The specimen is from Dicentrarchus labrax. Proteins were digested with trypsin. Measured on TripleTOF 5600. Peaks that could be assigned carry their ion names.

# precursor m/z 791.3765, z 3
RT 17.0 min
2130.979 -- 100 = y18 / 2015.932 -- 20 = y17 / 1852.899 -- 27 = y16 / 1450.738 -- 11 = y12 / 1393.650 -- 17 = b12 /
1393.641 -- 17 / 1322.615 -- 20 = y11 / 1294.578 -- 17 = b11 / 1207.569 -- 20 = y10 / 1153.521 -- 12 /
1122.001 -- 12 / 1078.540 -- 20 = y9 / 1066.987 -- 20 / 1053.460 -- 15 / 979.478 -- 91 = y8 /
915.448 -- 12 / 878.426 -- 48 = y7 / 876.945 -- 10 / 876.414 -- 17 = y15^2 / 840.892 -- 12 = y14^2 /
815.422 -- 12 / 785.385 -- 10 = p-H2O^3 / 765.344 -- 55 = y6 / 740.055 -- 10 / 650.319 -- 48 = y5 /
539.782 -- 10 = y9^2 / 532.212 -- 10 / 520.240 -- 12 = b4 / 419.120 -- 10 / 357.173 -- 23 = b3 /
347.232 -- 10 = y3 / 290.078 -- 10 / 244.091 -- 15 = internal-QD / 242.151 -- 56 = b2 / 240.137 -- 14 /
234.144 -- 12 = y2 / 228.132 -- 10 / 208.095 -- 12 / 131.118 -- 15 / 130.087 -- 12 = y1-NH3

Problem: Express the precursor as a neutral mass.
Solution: Computed: 2371.108 Da. Method: (m/z − 1.00728) × 3.

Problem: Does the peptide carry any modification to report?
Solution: Yes. Reportable: propionamide on C16.

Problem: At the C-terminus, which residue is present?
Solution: K (lysine).

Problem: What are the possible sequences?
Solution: LQDYTATEKDEVTLDC[+71.0371]ELSK [0.99]

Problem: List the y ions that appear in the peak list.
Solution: y2, y3, y5, y6, y7, y8, y9, y10, y11, y12, y14, y15, y16, y17 and y18.

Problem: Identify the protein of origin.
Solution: Titin (A0A8P4FY84), residues 4400 to 4419.